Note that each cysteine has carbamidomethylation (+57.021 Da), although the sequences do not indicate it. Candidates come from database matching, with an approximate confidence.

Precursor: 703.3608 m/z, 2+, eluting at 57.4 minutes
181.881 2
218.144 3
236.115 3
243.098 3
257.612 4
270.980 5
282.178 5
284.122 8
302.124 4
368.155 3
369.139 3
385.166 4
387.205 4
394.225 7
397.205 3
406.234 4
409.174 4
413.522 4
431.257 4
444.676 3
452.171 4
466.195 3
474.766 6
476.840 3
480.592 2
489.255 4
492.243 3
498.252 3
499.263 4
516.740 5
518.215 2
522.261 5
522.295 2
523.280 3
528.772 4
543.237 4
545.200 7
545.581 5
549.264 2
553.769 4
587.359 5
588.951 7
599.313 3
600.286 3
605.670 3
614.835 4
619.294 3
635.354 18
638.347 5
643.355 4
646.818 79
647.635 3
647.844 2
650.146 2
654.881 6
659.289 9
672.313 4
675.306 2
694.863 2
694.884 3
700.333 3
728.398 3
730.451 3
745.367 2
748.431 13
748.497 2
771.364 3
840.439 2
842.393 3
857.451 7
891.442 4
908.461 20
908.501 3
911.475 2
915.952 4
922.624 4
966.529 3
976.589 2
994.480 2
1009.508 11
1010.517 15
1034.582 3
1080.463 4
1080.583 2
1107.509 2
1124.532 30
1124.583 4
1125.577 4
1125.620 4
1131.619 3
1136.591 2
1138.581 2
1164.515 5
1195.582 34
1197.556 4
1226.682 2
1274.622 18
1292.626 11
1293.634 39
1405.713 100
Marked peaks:
522.261  y4
635.354  y5
748.431  y6
908.461  y7
1009.508  y8
1124.532  y9
1195.582  y10
1292.626  y11
646.818  y11 2+
282.178  b3
397.205  b4
498.252  b5
771.364  b7
891.442  y7-NH3
1107.509  y9-NH3
553.769  y9-H2O 2+
1274.622  y11-H2O
1405.713  precursor
284.122  PAD internal
387.205  CLL internal
545.200  PADTC internal
Rank 1: LPADTCLLEFAR
Conf.: 99%
Modified residues: only the fixed ones
Molecular formula: C62H100N16O19S
Mass error: -0.1 ppm
Matched intensity: 54%
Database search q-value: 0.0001
Neutral mass: 1404.707 Da

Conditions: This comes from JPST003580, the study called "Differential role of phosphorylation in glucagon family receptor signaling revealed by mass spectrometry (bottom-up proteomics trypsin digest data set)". The sample analysed here came from Homo sapiens. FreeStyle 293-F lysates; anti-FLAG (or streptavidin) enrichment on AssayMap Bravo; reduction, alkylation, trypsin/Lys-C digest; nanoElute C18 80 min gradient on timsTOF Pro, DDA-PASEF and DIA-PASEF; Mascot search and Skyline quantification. Sample conditions: strain: FreeStyle 293-F; material: cells; treatment: vehicle (DMSO); time: 10 min. Digestion was done with trypsin.